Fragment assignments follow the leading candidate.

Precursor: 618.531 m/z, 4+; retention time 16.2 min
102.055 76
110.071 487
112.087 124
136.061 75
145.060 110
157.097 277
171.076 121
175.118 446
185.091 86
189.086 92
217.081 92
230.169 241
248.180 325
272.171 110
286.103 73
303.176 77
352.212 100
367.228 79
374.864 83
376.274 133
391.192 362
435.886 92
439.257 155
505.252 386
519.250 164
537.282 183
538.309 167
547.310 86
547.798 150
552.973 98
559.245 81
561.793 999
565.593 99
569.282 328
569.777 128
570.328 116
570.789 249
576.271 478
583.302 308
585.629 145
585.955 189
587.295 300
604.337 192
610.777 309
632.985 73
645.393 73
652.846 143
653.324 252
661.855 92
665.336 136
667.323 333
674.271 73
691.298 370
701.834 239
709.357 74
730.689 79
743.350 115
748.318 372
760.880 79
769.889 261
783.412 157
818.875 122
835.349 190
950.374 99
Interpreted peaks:
102.055,immonium E
110.071,immonium H
112.087,immonium R-NH3
145.060,int(SG)
171.076,int(ST-H2O)
175.118,y(1)
189.086,int(ST)
217.081,int(TD)
230.169,cleaved tag
367.228,b(1)
391.192,y(3)
505.252,b(7)-H3PO4++
519.250,y(4)
559.245,y(5)-NH3
561.793,b(8)-H3PO4++
576.271,y(5)
583.302,b(3)
610.777,b(8)++
661.855,b(10)-H3PO4++
667.323,b(9)++
674.271,y(6)-NH3
691.298,y(6)
701.834,b(10)-H2O++
748.318,y(7)
769.889,b(12)-H3PO4++
818.875,b(12)++
835.349,y(8)
950.374,y(9)
Candidate: (tmt)-HTDSRNS(ph)LISTDSGN(deam)GQSER (prob. 0.90)
Modified residues: a TMT 6/10/11-plex tag on the N-terminus, phosphorylation on S7 and deamidation on N15 | Intensity explained: 58% | Species: Danio rerio | Order taken from the database: T2-D3, S4-L8, S10-T11, S18-E19

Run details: The biological source of the sample is Danio rerio. The sample: material: liver; extract: IMAC phosphopeptide enrichment; tmt mix: wild type and elovl6 knockout livers. The proteins were cleaved with trypsin. MS/MS on Q Exactive Plus, fragmentation by HCD.